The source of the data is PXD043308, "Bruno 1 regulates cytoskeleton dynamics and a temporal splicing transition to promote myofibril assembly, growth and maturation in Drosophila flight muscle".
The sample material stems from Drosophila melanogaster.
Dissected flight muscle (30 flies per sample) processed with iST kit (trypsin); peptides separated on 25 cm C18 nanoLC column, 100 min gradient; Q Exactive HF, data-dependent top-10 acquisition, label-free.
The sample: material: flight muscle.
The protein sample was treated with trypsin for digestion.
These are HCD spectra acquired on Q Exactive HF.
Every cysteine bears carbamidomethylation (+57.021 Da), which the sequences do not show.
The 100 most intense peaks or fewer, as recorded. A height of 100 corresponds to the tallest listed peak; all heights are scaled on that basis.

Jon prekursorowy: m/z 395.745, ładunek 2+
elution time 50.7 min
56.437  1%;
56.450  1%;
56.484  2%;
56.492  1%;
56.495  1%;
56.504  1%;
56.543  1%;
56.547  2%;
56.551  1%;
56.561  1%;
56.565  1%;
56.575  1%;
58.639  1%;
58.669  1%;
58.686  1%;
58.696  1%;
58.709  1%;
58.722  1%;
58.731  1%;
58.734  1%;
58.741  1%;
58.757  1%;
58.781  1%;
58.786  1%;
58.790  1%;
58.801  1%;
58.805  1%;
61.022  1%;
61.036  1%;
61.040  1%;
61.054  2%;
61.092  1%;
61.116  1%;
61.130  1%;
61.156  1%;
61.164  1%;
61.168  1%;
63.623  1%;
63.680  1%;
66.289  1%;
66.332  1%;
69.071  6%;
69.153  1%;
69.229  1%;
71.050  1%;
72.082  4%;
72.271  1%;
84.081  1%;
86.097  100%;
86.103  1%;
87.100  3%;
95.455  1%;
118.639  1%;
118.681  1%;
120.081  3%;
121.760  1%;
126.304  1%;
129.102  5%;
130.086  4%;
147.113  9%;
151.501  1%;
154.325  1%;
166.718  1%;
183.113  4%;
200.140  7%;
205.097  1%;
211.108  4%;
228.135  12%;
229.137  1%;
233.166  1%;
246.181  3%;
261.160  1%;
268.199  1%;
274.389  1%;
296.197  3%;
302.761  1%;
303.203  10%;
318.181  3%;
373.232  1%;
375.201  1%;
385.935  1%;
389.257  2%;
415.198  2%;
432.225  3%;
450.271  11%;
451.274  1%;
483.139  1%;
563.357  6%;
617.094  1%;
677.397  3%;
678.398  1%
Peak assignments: 72.082 [imm V]; 84.081 [imm K-NH3]; 86.097 [imm L/I]; 87.100 [imm L/I isotope]; 120.081 [imm F]; 129.102 [y1-H2O]; 130.086 [y1-NH3]; 147.113 [y1]; 200.140 [a2]; 205.097 [internal FG]; 211.108 [b2-NH3]; 228.135 [b2]; 229.137 [b2 isotope]; 233.166 [internal IF-CO]; 246.181 [y2]; 261.160 [internal IF]; 303.203 [y3]; 318.181 [internal IFG]; 375.201 [internal NIF]; 432.225 [internal NIFG]; 450.271 [y4]; 451.274 [y4 isotope]; 563.357 [y5]; 677.397 [y6]; 678.398 [y6 isotope]
Rank 1: INIFGVK [90%] or LNLFGVK [10%]
These differ only by I and L, which have the same mass.
Modified residues: none | Chemical formula: C38H63N9O9 | Explained intensity: 72% | Bonds covered: 6 of 6 | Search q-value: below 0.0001